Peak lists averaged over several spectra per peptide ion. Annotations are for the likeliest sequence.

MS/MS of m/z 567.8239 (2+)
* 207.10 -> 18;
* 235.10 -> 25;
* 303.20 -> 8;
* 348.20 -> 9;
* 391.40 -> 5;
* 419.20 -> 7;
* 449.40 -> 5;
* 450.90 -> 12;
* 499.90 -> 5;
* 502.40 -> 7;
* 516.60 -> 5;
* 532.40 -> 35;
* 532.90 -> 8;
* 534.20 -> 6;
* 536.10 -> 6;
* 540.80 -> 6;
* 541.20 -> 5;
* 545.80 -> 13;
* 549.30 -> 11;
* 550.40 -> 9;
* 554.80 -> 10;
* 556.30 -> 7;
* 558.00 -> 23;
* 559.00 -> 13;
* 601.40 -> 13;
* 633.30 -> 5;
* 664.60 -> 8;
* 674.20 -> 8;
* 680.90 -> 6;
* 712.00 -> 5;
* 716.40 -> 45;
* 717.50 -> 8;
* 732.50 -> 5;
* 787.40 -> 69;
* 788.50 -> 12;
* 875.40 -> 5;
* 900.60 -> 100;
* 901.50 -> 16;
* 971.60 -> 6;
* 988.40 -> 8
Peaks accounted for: 502.40 [y4]; 601.40 [y5]; 716.40 [y6]; 787.40 [y7]; 900.60 [y8]; 450.90 [y8^2+]; 971.60 [y9]; 235.10 [b2]; 348.20 [b3]; 419.20 [b4]; 534.20 [b5]; 633.30 [b6]; 875.40 [b8]; 988.40 [b9]; 207.10 [a2]; 717.50 [y6 isotope]; 788.50 [y7 isotope]; 901.50 [y8 isotope]
Best hit: YALADVELIK (very high)
PTMs: none
Formula: C53H87N11O16
Calculated monoisotopic mass: 1133.6332 Da
Share of listed intensity explained: 65%
Cleavages seen: 8 of 9
Source protein: 60S ribosomal export protein nmd3 (nmd3, Q09817)
Species: Schizosaccharomyces pombe

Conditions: Sampled organism(s): Schizosaccharomyces pombe. Ions fragmented via CID. Fragment tolerance: 0.5 m/z.